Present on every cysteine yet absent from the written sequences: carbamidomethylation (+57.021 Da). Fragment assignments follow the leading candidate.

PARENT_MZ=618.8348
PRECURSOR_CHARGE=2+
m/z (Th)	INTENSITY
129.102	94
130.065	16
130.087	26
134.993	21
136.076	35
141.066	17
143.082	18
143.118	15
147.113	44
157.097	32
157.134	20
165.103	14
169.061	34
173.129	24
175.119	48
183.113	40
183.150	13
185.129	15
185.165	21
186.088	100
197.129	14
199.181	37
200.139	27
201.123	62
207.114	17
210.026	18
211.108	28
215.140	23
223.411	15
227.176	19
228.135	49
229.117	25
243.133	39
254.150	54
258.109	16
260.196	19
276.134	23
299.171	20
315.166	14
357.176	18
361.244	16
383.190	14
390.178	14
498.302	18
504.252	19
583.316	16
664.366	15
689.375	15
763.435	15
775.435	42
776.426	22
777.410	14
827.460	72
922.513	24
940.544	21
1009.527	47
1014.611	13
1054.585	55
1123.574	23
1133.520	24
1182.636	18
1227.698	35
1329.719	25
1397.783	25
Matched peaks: 147.11 is y1+ +K; 260.20 is y2+ +I; 775.44 is y6+; 922.51 is y7+ +F; 1009.53 is y8+ +S; 1123.57 is y9+ +N; 228.14 is b2+ +LN; 315.17 is b3+ +S; 129.10 is y1-H2O+; 130.09 is y1-NH3+; 211.11 is b2-NH3+; 200.14 is a2+
Top candidate: LNSFSWEIIK
How sure: 0.99
Mods: none
Calculated mass: 1235.6550 Da
Precursor error: +0.0 ppm
Share of listed intensity explained: 24%
Bond coverage: 6 of 9
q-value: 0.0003
From protein: Superkiller protein 3 (SKI3, P17883)
Protein positions: 207-216
Taxon: Saccharomyces cerevisiae
Measured neutral mass: 1235.655 Da
Stretches of unproven order: S5-I8

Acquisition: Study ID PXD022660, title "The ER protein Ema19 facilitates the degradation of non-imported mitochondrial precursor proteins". The study's record names Chlamydomonas reinhardtii and Saccharomyces cerevisiae. Enzymatic digestion was performed using trypsin. Data acquired on Q Exactive HF. Charge deconvolution was applied to those fragments whose charge was readable.